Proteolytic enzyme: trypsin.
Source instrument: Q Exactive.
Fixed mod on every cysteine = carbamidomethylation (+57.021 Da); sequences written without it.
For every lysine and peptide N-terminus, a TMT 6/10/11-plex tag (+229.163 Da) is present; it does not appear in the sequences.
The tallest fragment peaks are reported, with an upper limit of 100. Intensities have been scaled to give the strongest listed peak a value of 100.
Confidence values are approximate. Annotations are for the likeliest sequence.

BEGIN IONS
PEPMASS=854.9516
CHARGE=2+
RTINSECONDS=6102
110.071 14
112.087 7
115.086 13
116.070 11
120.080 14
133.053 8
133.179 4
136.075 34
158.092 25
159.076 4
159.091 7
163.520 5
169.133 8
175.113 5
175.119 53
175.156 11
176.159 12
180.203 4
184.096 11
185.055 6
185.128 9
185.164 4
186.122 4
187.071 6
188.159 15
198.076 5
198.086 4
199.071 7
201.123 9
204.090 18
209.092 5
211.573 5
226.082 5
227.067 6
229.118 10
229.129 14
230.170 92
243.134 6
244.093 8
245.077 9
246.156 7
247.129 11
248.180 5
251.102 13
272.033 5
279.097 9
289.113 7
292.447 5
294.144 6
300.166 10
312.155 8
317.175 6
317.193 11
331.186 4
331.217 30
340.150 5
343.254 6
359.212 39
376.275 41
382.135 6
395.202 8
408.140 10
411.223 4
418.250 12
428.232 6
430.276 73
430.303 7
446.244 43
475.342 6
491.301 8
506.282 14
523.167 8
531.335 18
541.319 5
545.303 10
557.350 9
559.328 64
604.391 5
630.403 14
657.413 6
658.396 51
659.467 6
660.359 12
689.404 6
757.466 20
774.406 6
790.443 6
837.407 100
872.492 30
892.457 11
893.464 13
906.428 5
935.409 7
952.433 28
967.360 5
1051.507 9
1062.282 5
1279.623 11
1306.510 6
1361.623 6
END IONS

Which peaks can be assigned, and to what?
{"y1": 175.119, "y2": 246.156, "y3": 317.193, "y4": 430.276, "y5": 545.303, "y7": 837.407, "y8": 952.433, "y9": 1051.507, "b1": 359.212, "b2": 446.244, "b3": 559.328, "b4": 658.396, "b5": 757.466, "b6": 872.492, "b9": 1279.623, "y1-NH3": 158.092, "y2-NH3": 229.129, "y3-NH3": 300.166, "y8-NH3": 935.409, "b2-H2O": 428.232, "b3-H2O": 541.319, "a1": 331.217, "a2": 418.250, "a3": 531.335, "a4": 630.403, "int LA": 185.128, "int SL": 201.123, "int ED-H2O": 227.067, "int DL": 229.118, "int ED": 245.077, "int N(+0.98)Y-CO": 251.102, "int N(+0.98)Y": 279.097, "int N(+0.98)YE": 408.140, "int N(+0.98)YED": 523.167, "immonium R-NH3": 112.087, "immonium Y": 136.075, "whole tag": 230.170}

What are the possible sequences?
ESLVVN(+0.98)YEDLAAR (prob. 99%)